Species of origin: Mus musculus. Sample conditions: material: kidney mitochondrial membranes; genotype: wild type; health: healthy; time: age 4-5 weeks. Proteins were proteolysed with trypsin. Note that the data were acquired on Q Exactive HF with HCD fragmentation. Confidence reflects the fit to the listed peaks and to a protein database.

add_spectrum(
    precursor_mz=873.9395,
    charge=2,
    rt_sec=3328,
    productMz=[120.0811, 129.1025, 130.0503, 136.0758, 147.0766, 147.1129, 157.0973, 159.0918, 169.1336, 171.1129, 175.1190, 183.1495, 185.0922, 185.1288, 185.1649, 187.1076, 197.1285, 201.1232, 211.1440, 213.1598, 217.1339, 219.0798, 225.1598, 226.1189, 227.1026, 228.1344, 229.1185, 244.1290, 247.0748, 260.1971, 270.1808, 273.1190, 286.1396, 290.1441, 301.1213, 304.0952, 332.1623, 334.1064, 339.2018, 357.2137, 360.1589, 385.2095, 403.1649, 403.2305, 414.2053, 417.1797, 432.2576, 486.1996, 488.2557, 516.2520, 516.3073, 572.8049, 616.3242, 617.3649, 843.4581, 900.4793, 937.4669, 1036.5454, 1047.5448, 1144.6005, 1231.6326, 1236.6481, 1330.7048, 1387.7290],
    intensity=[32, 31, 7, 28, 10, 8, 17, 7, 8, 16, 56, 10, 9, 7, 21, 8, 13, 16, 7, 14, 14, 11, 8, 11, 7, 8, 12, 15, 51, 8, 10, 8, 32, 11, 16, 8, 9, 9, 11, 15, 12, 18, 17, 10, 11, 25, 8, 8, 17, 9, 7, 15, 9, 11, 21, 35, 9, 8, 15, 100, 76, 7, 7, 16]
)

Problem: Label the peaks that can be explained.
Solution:
- y10, 1144.60
- y11, 1231.63
- y1, 175.12
- b2, 247.07
- y8, 900.48
- immonium F, 120.08
- DIG internal, 286.14
- GV-28 internal, 129.10
- b4, 417.18
- y7, 843.46
- DIGV internal, 385.21
- GV internal, 157.10
- a5, 488.26
- IG internal, 171.11
- y13, 1387.73
- DI-28 internal, 201.12
- y9, 1047.54
- y10^2, 572.80
- IGVS internal, 357.21
- GVS internal, 244.13
- b3, 360.16
- DI internal, 229.12
- GVS-18 internal, 226.12
- a2, 219.08
- y2, 290.14
- y5, 617.36
- IGV internal, 270.18
- y3, 403.23
- SP internal, 185.09
- y11^2, 616.32
- b5, 516.25
- a3, 332.16
- y2-17, 273.12
- VS internal, 187.11
- y12, 1330.70
- PE internal, 227.10

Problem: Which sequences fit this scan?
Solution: {"MDIGVSPFGPETIIDR": "99%"}

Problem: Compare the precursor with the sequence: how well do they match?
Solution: The calculated m/z equals 873.9402; accordingly, the error equals -0.8 ppm.